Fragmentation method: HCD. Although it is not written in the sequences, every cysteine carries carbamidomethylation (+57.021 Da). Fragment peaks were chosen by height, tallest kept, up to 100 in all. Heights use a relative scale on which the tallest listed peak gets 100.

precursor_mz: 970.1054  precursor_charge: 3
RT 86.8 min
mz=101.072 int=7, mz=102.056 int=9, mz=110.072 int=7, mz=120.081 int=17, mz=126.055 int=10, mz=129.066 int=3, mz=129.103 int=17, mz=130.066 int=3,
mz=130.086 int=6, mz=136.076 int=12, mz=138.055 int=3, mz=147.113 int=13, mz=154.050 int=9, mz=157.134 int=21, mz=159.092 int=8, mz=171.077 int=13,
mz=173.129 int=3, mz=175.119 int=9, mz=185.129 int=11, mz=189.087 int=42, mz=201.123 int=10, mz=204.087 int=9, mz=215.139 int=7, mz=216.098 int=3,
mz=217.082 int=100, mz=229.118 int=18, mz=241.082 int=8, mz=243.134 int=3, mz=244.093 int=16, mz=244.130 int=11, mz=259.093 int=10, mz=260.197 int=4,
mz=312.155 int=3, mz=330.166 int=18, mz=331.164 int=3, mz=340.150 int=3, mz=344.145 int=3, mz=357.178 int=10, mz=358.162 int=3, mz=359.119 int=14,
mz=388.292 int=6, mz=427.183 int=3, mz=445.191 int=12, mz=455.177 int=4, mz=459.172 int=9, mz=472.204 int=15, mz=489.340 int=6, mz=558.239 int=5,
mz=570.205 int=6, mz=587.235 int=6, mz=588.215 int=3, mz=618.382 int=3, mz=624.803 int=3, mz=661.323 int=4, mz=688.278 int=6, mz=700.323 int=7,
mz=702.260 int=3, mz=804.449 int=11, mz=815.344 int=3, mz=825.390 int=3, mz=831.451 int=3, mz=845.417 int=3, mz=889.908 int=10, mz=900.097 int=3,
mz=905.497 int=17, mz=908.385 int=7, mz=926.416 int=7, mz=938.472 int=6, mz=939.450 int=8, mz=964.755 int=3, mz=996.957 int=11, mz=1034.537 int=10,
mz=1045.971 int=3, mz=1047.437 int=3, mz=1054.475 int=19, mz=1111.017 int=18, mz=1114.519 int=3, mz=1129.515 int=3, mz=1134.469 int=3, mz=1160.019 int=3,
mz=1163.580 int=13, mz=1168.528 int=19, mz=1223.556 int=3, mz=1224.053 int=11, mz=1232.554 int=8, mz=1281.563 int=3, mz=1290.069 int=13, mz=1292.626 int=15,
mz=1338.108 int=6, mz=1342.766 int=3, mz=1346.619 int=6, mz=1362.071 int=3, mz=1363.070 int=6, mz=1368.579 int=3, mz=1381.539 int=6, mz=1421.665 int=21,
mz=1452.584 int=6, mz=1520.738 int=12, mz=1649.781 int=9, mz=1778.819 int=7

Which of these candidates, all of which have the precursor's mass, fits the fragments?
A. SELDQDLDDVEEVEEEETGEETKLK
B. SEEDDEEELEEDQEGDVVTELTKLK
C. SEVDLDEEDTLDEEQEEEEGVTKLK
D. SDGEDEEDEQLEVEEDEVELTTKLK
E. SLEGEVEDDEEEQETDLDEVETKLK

A: SELDQDLDDVEEVEEEETGEETKLK. Count the b and y ions that match: 28 for A, 6 for B, 6 for C, 4 for D and 8 for E.

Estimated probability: 0.99
Fragment annotation: 217.08: b2+, 189.09: a2+, 1421.67: y12+, 1054.48: y18++, 1168.53: y20++, 1111.02: y19++, 330.17: b3+, 229.12: LD internal, 129.10: y1-H2O+, 905.50: y8+, 244.09: DQ internal, 472.20: LDQD internal, 1292.63: y11+, 359.12: DQD internal, 147.11: y1+, 1163.58: y10+, 1290.07: y22++, 445.19: b4+, 1520.74: y13+, 1224.05: y21-NH3++, 996.96: y17++, 804.45: y7+, 259.09: EE internal, 357.18: LDQ internal, 201.12: LD-CO internal, 1034.54: y9+, 889.91: y15++, 1649.78: y14+, 459.17: DLDD internal, 102.06: imm. E, 1232.55: y21++, 241.08: EE-H2O internal, 939.45: y16++, 1778.82: y15+, 101.07: imm. Q, 215.14: EL-CO internal, 1346.62: y23++, 130.09: y1-NH3+, 388.29: y3+, 489.34: y4+, 1338.11: y23-NH3++, 688.28: b6+, 260.20: y2+, 1223.56: y21-H2O++, 344.15: DLD internal, 1160.02: y20-NH3++, 358.16: ELD internal, 1281.56: y22-NH3++, 216.10: DQ-CO internal, 1045.97: y18-NH3++, 427.18: b4-H2O+, 340.15: ELD-H2O internal, 825.39: y14++, 312.16: b3-H2O+, 243.13: EL internal, 618.38: y5+